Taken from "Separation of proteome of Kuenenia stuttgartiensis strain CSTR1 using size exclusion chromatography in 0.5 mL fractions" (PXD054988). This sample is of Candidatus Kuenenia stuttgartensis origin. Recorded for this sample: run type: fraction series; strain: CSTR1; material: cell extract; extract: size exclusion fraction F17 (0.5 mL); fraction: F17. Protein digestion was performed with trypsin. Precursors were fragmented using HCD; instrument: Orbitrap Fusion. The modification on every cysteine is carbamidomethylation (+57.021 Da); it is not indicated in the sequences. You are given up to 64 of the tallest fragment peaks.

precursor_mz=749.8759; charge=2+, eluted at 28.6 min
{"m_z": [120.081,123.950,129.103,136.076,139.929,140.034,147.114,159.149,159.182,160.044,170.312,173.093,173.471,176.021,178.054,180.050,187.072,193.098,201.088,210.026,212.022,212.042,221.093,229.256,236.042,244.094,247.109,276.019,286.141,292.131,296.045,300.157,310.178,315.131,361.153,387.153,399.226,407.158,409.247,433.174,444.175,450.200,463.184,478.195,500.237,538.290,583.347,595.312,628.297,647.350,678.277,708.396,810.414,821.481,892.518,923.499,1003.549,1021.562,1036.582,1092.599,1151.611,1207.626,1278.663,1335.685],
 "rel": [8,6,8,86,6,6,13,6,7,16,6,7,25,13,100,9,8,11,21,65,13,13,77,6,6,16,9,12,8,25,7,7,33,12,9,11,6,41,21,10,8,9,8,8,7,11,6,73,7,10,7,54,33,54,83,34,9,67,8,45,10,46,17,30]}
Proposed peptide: YGADAEALLGEVYK (prob. 99%)
Modifications: none; Chemical formula: C68H103N15O23; Theoretical neutral mass: 1497.7351 Da; Precursor mass error: +1.4 ppm; Share of listed intensity explained: 65%; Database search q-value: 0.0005; Measured neutral mass: 1497.737 Da; Order not shown by the fragments: none
Annotated peaks: y1 147.114 | y2 310.178 | y3 409.247 | y4 538.290 | y5 595.312 | y6 708.396 | y7 821.481 | y8 892.518 | y9 1021.562 | y10 1092.599 | y11 1207.626 | y12 1278.663 | y13 1335.685 | b2 221.093 | b3 292.131 | b4 407.158 | b5 478.195 | b7 678.277 | y1-H2O 129.103 | y9-H2O 1003.549 | a2 193.098 | a5 450.200 | internal AE-CO 173.093 | internal AD 187.072 | internal AE 201.088 | internal GAD 244.094 | internal GEV 286.141 | internal LGE 300.157 | internal GADA 315.131 | internal ADAE 387.153 | internal LGEV 399.226 | Y immonium 136.076